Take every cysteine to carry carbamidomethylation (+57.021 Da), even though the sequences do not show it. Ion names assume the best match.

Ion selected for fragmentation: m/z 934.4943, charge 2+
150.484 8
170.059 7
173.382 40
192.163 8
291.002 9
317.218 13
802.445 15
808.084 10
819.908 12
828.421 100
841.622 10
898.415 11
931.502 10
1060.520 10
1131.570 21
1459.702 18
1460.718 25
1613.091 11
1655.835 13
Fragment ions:
y3 +VAK 317.218
y7 802.445
y8 +E 931.502
y9 +E 1060.520
y10 +A 1131.570
y13 +AQE 1459.702
y15 +PV 1655.835
y15++ 828.421
y15-NH3++ 819.908
y13 M+1 1460.718
Candidates, best first:
- VLPVAQEAEEWAN[Deamidated]IVAK, probability 80%
- none of these, probability 20%

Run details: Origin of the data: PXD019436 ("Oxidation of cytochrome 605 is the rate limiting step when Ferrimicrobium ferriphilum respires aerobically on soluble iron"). The sample is from Ferrimicrobium acidiphilum DSM 19497. Recorded for this sample: strain: DSM 19497; material: cells. The digestion used trypsin. Spectra from Orbitrap Fusion, fragmentation method HCD.